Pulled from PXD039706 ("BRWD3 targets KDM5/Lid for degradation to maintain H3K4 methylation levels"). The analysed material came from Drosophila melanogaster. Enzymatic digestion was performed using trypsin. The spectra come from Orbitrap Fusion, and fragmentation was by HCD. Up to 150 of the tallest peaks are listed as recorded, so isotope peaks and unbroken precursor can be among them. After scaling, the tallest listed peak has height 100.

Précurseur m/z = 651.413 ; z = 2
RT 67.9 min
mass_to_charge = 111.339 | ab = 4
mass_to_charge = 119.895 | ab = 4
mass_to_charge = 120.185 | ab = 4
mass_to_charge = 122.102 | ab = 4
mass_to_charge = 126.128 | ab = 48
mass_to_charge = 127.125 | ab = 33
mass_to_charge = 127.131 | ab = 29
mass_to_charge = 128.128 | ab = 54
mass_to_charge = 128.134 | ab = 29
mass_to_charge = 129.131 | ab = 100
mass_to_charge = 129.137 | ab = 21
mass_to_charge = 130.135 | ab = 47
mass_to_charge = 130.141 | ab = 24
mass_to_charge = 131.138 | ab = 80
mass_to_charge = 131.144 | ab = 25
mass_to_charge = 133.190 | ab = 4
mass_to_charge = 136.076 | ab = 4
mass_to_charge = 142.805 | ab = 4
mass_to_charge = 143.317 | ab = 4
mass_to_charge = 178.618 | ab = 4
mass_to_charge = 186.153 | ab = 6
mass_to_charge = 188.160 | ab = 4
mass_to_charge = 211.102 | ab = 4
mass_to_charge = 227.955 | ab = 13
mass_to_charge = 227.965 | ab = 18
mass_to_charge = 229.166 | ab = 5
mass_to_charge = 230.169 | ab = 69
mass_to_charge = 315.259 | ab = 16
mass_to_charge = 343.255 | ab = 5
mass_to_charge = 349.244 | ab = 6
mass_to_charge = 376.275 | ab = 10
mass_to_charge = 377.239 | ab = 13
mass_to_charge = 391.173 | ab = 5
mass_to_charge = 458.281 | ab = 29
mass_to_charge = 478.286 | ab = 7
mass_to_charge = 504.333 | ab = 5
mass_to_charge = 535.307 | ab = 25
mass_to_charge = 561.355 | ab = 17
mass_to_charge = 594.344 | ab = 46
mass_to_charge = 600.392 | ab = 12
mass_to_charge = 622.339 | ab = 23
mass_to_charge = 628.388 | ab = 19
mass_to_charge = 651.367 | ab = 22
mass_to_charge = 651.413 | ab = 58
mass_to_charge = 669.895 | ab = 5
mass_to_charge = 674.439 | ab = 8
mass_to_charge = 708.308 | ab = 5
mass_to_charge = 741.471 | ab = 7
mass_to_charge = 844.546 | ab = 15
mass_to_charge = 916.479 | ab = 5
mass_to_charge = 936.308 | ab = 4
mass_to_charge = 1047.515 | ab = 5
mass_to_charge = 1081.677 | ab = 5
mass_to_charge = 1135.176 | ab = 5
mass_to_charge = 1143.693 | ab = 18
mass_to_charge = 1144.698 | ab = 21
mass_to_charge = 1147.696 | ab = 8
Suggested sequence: [TMT6plex]-IDGLLGQK[TMT6plex]
Assignment confidence: 99%
Molecular formula: C53[13C]8H106N12[15N]2O16 | Monoisotopic mass: 1300.8120 Da | Matched intensity: 71% | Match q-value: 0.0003 | Organism: Drosophila melanogaster | Measured neutral mass: 1300.811 Da | Stretches of unproven order: G3-L4
Fragment ions: 129.13 (reporter ion), 131.14 (reporter ion), 230.17 (tag ion), 651.41 (p 2+), 128.13 (reporter ion), 126.13 (reporter ion), 130.14 (reporter ion), 127.13 (reporter ion), 458.28 (b2), 128.13 (reporter ion), 127.13 (reporter ion), 131.14 (reporter ion), 130.14 (reporter ion), 129.14 (reporter ion), 628.39 (b4), 561.36 (y3), 315.26 (a1), 844.55 (y6), 600.39 (a4), 376.28 (y1), 674.44 (y4), 741.47 (b5), 504.33 (y2), 343.26 (b1)